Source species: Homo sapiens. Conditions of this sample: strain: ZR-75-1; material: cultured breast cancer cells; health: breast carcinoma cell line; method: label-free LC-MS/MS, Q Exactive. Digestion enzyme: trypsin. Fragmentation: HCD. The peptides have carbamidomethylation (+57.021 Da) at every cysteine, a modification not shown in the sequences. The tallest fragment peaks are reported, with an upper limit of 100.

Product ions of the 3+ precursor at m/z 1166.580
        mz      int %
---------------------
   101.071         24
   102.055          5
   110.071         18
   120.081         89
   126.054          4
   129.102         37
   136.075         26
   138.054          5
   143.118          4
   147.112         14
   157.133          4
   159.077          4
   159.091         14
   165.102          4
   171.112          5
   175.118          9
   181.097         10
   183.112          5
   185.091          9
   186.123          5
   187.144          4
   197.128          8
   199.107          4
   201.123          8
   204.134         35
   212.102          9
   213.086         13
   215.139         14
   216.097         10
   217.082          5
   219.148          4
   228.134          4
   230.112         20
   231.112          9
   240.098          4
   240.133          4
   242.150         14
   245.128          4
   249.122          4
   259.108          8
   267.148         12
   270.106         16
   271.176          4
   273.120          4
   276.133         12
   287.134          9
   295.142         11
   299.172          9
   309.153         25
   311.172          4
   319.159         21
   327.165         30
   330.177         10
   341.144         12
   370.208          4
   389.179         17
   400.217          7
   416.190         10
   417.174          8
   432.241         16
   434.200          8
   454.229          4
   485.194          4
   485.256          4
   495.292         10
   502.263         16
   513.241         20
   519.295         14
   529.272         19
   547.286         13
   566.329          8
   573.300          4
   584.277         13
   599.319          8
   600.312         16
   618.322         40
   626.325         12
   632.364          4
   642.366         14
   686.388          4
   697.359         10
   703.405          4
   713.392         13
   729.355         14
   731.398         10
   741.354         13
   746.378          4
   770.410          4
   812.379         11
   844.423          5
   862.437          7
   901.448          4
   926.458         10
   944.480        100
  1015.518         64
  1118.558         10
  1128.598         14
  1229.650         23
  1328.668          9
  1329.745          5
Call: FTGAGILAMANAGPDTNGSQFFVTLAPTQWLDGK selected as M+1 (leaning) / FTGAGILAMANAGPDTN[Deamidated]GSQFFVTLAPTQWLDGK (doubtful)
The 1 Da shift has two readings: isotope or deamidation.
From protein: Peptidyl-prolyl cis-trans isomerase-like 1 (PPIL1, Q9Y3C6); Organism: Homo sapiens; Observed mass: 3496.718 Da (M+1 peak)
Ion assignments, assuming the first:
101.071  imm(Q)
120.081  imm(F)
129.102  y1-H2O
143.118  GI-CO internal
147.112  y1
159.077  TG internal
159.091  imm(W)
171.112  GI internal
181.097  PT-H2O internal
183.112  VT-H2O internal
185.091  PD-CO internal
186.123  y2-H2O
187.144  TL-CO internal
197.128  TL-H2O internal
199.107  PT internal
201.123  VT internal
204.134  y2
212.102  TQ-H2O internal
213.086  PD internal
215.139  TL internal
216.097  TN internal
217.082  DT internal
230.112  TQ internal
231.112  b2-H2O
242.150  AGI internal
249.122  b2
267.148  FF-CO internal
270.106  GPD internal
273.120  TNG internal
276.133  QF internal
287.134  TGAG internal
295.142  FF internal
299.172  GAGI internal
309.153  PTQ-H2O internal
319.159  y3
327.165  PTQ internal
341.144  AGPD internal
416.190  b5-H2O
432.241  y4
434.200  b5
485.194  PDTNG internal
513.241  PTQW internal
529.272  b6-H2O
547.286  b6
600.312  y5-H2O
618.322  y5
626.325  PTQWL internal
642.366  b7-H2O
703.405  a8
713.392  b8-H2O
729.355  y6-NH3
731.398  b8
741.354  PTQWLD internal
746.378  y6
844.423  b9-H2O
862.437  b9
926.458  y8-H2O
944.480  y8
1015.518  y9
1118.558  b12
1128.598  y10
1229.650  y11